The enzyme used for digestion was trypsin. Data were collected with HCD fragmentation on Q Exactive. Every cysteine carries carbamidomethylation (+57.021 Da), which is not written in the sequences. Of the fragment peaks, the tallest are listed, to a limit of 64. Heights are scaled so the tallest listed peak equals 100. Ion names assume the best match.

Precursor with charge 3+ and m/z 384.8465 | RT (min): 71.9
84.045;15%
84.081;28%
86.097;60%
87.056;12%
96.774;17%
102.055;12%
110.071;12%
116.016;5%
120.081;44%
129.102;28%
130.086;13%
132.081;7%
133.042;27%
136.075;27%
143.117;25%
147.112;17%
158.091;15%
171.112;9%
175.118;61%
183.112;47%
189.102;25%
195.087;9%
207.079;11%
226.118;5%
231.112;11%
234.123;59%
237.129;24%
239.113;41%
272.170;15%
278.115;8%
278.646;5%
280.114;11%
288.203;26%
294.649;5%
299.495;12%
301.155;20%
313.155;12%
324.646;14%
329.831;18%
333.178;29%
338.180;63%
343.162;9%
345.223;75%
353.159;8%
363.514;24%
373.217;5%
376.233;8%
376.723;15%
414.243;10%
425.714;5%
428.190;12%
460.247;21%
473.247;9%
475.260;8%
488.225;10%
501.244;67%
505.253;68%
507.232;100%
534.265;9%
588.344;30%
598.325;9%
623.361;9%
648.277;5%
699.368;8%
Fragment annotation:
ion	m/z
y3	345.223
y4	505.253
b4	501.244
b3	338.180
y1	175.118
imm(L/I)	86.097
b2	239.113
imm(Y)	136.075
imm(C(cam))	133.042
y2	288.203
parent-CH4SO 3+	363.514
y1-NH3	158.091
b5 2+	324.646
imm(H)	110.071
y4-NH3	488.225
a4	473.247
b5	648.277
Interpretation: THVYM(ox)CGLR 0.99
Formula: C48H77N15O14S2
Theoretical neutral mass: 1151.5216 Da
Matched intensity: 42%
Bond coverage: 7 of 8